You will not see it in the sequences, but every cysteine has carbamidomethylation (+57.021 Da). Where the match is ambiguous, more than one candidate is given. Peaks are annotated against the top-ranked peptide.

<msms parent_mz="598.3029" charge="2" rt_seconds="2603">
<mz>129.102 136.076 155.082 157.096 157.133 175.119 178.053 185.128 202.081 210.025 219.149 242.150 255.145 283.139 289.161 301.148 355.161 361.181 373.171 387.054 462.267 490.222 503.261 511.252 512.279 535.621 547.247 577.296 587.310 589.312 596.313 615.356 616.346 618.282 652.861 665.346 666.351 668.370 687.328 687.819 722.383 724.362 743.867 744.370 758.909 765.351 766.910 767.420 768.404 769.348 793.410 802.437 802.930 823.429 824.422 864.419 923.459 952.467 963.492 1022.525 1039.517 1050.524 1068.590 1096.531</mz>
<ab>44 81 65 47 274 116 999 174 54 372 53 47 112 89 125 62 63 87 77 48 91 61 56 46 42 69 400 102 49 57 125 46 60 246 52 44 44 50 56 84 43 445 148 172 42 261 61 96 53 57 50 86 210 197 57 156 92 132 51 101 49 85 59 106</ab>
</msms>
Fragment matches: {"175.119": "y1", "462.267": "y4", "577.296": "y5", "724.362": "y6", "823.429": "y7", "952.467": "y8", "1039.517": "y9", "1096.531": "y10", "157.096": "b2", "373.171": "b4", "511.252": "y9-18^2", "355.161": "b4-18", "129.102": "a2"}
Likeliest peptide: VGSQ(+0.98)VFDSSLR (high, 99%)
Calculated mass: 1194.5881 Da; Backbone bonds with an ion: 8 of 10; Protein: ATP synthase subunit delta (atpH, P27180)

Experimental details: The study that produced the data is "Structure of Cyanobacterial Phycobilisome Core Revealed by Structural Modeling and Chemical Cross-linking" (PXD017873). organism=Synechocystis sp. PCC 6803 substr. GT-S. Sample details: treatment: BS3 chemical cross-linking. The peptides result from digestion with trypsin. Measured on Q Exactive HF.